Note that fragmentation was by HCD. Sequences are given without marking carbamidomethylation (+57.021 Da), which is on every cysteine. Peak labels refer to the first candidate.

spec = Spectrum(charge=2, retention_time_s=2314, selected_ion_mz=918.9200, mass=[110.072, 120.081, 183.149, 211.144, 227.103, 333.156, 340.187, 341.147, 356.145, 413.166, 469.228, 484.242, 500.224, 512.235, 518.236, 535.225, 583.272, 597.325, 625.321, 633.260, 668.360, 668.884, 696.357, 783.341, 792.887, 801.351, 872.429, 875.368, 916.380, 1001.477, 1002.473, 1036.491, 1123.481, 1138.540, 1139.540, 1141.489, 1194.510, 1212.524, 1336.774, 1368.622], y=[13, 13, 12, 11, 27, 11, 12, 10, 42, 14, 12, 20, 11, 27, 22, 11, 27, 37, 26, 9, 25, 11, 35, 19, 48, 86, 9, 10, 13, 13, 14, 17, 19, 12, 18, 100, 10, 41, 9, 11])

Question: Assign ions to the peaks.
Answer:
mz,ion
518.236,y5+
633.260,y6+ +D
801.351,y8+ +PA
916.380,y9+ +D
1141.489,y11+ +PQ
1212.524,y12+ +A
1368.622,y14+ +GV
211.144,b2+ +LP
340.187,b3+ +E
469.228,b4+ +E
625.321,b6+ +GV
696.357,b7+ +A
1036.491,b10+ +PQD
500.224,y5-H2O+
783.341,y8-H2O+
1123.481,y11-H2O+
1194.510,y12-H2O+
183.149,a2+
597.325,a6+
668.360,a7+
227.103,internal-PE
341.147,internal-PQD
356.145,internal-PEE
413.166,internal-PEEG
512.235,internal-PEEGV
535.225,internal-PADGGH
583.272,internal-PEEGVA
110.072,immonium H
120.081,immonium F

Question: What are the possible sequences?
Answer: {"LPEEGVAPQDPADGGHTF": 0.99}

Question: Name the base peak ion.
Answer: Ion: y11+. m/z: 1141.489. Corresponds to the last 11 residues (PQDPADGGHTF), charge 1+.

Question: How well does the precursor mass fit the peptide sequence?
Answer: Calc. m/z 918.9236, error -3.9 ppm.